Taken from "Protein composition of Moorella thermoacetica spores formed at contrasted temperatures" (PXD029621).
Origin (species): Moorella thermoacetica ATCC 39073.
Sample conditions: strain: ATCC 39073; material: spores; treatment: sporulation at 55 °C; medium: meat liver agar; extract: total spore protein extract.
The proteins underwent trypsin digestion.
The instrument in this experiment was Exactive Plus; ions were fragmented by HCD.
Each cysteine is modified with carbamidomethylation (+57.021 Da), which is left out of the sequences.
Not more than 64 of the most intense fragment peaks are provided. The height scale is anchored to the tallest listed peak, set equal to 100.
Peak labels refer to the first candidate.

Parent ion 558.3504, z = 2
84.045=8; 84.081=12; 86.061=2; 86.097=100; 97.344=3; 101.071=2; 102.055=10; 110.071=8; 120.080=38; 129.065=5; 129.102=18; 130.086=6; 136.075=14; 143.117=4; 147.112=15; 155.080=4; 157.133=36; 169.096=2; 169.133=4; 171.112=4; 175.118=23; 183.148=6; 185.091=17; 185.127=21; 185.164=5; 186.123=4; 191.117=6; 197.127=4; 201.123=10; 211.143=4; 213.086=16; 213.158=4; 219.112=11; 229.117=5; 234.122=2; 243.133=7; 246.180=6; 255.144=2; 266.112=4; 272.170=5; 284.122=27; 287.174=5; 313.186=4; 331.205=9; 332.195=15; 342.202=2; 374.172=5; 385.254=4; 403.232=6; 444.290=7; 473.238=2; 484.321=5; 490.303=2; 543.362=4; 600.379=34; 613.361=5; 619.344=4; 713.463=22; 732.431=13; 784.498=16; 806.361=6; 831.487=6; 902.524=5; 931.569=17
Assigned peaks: 175.118: y1 +R; 331.205: y3 +GV; 444.290: y4 +L; 543.362: y5 +V; 600.379: y6 +G; 713.463: y7 +L; 784.498: y8 +A; 931.569: y9 +F; 185.127: b2 +AI; 332.195: b3 +F; 403.232: b4 +A; 157.133: a2; 143.117: internal LG-CO; 171.112: internal LG; 185.164: internal VL-CO; 191.117: internal FA-CO; 213.158: internal VL; 219.112: internal FA; 86.097: imm(L/I); 120.080: imm(F)
Best hit: AIFALGVLGVR
Confidence in the match: firm, 99%
Also possible: n/a
PTMs: none
Theoretical neutral mass: 1114.6863 Da
Precursor error: -0.0 ppm
Explained intensity: 56%
Bond coverage: 8 of 10
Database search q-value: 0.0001
Order not fixed by the main ion series: A1-I2, G9-V10